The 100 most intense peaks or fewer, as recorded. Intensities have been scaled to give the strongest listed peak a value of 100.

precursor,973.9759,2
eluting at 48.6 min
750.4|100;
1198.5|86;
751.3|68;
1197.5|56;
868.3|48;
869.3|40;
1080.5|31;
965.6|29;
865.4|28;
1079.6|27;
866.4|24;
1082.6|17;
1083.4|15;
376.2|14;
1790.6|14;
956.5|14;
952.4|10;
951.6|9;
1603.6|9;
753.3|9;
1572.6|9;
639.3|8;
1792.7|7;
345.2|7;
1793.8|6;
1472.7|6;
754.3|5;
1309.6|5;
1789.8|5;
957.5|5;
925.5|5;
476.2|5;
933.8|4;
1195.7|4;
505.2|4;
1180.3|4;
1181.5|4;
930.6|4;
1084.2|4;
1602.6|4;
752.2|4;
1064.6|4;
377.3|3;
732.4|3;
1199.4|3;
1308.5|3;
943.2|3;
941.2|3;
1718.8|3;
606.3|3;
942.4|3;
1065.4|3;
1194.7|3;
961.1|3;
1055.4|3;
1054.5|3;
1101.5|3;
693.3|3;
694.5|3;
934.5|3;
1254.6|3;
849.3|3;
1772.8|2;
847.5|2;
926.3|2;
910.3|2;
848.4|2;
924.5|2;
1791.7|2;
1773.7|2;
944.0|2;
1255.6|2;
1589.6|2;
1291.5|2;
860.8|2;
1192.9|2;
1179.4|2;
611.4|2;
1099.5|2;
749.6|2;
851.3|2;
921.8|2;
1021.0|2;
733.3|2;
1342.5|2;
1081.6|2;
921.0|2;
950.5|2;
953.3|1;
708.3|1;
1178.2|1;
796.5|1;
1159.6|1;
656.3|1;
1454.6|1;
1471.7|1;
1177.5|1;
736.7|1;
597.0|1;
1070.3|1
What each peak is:
y1 +K[TMT6plex] 376.2
y2 +E 505.2
y3 +T 606.3
y4 +S 693.3
y5 +G 750.4
y6 +N[Deamidated] 865.4
y8 +TL 1079.6
y9 +D 1194.7
y12 +MYN 1602.6
b1 +[TMT6plex]-D 345.2
b2 +M 476.2
b3 +Y 639.3
b4 +N 753.3
b5 +D 868.3
b7 +TL 1082.6
b8 +N[Deamidated] 1197.5
b9 +G 1254.6
y5-H2O 732.4
y6-H2O 847.5
b5-NH3 851.3
b6-NH3 952.4
b7-H2O 1064.6
a7 1054.5
y1 M+1 377.3
b4 M+1 754.3
b6-NH3 M+1 953.3
b9 M+1 1255.6
Proposed sequence: [TMT6plex]-DMYNDTLN[Deamidated]GSTEK[TMT6plex] 0.99
Elemental formula: C76[13C]8H133N17[15N]2O31S
Share of listed intensity explained: 42%
Bonds covered: 11 of 12
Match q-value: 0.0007
Organism: Homo sapiens
Order not fixed by the main ion series: T6-L7

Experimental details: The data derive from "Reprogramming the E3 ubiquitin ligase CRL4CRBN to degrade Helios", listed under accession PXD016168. The material is from Homo sapiens. Sample conditions: run type: fraction series; strain: Jurkat; material: cells; health: T-cell acute lymphoblastic leukemia cell line; time: 4 hours; tmt channels: vehicle (DMSO) x3, ALV1 1 µM, ALV2 1 µM; fraction: 4. Digestion protease: trypsin. Measured on Orbitrap Fusion Lumos (CID). Fragment m/z values are accurate only to about 0.5.